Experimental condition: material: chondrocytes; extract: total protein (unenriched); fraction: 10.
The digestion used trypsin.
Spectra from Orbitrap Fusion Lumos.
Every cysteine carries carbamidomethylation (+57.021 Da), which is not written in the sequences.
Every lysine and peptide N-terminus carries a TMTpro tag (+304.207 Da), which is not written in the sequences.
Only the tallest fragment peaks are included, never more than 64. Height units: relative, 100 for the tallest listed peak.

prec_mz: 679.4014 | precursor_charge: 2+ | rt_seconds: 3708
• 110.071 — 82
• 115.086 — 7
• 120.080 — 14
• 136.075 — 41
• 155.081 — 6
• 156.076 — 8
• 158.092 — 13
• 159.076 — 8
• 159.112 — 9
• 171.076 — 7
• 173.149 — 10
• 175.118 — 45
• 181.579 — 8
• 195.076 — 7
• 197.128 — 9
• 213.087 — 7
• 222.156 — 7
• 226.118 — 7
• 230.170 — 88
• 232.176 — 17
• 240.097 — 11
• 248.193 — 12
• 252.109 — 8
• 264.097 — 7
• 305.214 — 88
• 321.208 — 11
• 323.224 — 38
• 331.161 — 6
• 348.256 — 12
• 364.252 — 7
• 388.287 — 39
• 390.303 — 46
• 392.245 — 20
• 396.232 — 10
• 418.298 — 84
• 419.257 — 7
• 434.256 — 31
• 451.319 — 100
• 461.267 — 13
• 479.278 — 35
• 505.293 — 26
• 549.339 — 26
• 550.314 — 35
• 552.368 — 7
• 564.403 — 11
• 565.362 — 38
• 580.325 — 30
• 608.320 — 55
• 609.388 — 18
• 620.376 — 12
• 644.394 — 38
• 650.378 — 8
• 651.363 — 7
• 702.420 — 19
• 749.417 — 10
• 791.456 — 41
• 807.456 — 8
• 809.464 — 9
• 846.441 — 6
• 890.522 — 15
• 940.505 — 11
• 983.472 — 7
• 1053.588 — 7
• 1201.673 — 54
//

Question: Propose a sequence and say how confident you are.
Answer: IMAEGTK
Estimated probability: 0.98

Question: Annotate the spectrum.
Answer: y1 at 451.319; y2 at 552.368; y3 at 609.388; y5 at 809.464; y6 at 940.505; b1 at 418.298; b2 at 549.339; b3 at 620.376; b4 at 749.417; y5-H2O at 791.456; y5-H2O^2 at 396.232; a1 at 390.303; tag ion at 305.214

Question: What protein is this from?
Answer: Retinoblastoma-like protein 1 (Rbl1, Q64701), residues 674 to 680.

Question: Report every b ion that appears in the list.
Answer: b1, b2, b3 and b4.